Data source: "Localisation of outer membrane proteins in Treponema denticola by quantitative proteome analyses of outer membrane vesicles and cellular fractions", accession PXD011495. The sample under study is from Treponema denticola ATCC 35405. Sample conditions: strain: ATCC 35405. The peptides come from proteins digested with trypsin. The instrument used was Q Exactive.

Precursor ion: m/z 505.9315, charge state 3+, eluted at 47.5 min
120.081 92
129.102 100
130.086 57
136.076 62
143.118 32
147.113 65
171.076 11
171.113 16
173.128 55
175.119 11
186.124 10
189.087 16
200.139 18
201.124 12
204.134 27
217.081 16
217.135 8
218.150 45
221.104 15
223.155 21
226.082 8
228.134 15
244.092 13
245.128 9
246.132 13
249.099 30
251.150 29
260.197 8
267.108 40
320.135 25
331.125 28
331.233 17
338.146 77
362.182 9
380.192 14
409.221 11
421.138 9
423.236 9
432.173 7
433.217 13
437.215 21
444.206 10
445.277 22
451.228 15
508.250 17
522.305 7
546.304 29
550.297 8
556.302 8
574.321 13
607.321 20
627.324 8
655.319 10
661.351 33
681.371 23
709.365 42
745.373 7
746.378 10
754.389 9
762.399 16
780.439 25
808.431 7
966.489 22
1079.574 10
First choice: VAEHLGFTSENLAK, probability 0.99
Elemental formula: C67H106N18O22; Theoretical neutral mass: 1514.7729 Da; Error: -0.2 ppm; Bond coverage: 11 of 13; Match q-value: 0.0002; Protein: Transketolase (tkt, Q73N48); Neutral mass: 1514.773 Da
Assignments:
120.081 92 imm. F
129.102 100 y1-H2O
130.086 57 y1-NH3
136.076 62 unassigned
143.118 32 a2
147.113 65 y1
171.076 11 unassigned
171.113 16 b2
173.128 55 unassigned
175.119 11 unassigned
186.124 10 unassigned
189.087 16 unassigned
200.139 18 y2-H2O
201.124 12 y2-NH3
204.134 27 unassigned
217.081 16 unassigned
217.135 8 unassigned
218.150 45 y2
221.104 15 unassigned
223.155 21 unassigned
226.082 8 unassigned
228.134 15 unassigned
244.092 13 unassigned
245.128 9 unassigned
246.132 13 unassigned
249.099 30 unassigned
251.150 29 unassigned
260.197 8 unassigned
267.108 40 unassigned
320.135 25 int AEH-H2O
331.125 28 int SEN
331.233 17 y3
338.146 77 int AEH
362.182 9 int EHL-H2O
380.192 14 int EHL
409.221 11 a4
421.138 9 unassigned
423.236 9 unassigned
432.173 7 int TSEN
433.217 13 unassigned
437.215 21 b4
444.206 10 int SENL
445.277 22 y4
451.228 15 int AEHL
508.250 17 unassigned
522.305 7 a5
546.304 29 unassigned
550.297 8 b5
556.302 8 unassigned
574.321 13 y5
607.321 20 b6
627.324 8 unassigned
655.319 10 unassigned
661.351 33 y6
681.371 23 unassigned
709.365 42 unassigned
745.373 7 y7-NH3
746.378 10 unassigned
754.389 9 b7
762.399 16 y7
780.439 25 unassigned
808.431 7 unassigned
966.489 22 y9
1079.574 10 y10
Probable co-eluting peptide: RFELYVGK (2+, m/z 506.28): 204.13 y2, 433.22 b3, 546.30 b4, 709.37 b5, 808.43 b6